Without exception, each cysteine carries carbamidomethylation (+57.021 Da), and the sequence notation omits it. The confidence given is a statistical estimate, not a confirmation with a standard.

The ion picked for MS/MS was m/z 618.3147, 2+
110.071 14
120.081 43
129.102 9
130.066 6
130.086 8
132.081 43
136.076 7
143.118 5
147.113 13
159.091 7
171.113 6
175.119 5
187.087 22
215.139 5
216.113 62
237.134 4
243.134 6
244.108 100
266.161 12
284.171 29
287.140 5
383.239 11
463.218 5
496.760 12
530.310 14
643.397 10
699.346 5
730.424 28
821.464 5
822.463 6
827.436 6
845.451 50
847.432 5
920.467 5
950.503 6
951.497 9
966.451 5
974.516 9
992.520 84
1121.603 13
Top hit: GWFDSLFVHK
Estimated probability: 0.99
Modifications: none | Chemical formula: C61H82N14O14 | Monoisotopic mass: 1234.6135 Da | Precursor mass error: +1.1 ppm | Intensity explained: 76% | Bond coverage: 8 of 9
Peak labels:
* 147.113 = y1
* 284.171 = y2
* 383.239 = y3
* 530.310 = y4
* 643.397 = y5
* 730.424 = y6
* 845.451 = y7
* 992.520 = y8
* 496.760 = y8++
* 244.108 = b2
* 129.102 = y1-H2O
* 130.086 = y1-NH3
* 266.161 = y2-H2O
* 827.436 = y7-H2O
* 974.516 = y8-H2O
* 216.113 = a2
* 237.134 = int. VH
* 463.218 = int. FDSL
* 110.071 = immonium H
* 120.081 = immonium F
* 159.091 = immonium W

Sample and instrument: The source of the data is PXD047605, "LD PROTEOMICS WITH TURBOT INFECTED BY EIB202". Organism: Scophthalmus maximus. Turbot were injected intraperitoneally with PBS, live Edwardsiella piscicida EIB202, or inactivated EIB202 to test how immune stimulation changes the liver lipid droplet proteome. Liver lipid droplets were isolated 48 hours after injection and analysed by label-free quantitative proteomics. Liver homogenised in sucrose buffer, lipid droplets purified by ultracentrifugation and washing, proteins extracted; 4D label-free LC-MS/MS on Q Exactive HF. Experimental condition: material: liver lipid droplets; time: 48 hours post-injection; treatment: PBS injection (control). Protease used: trypsin. These are HCD spectra acquired on Q Exactive HF.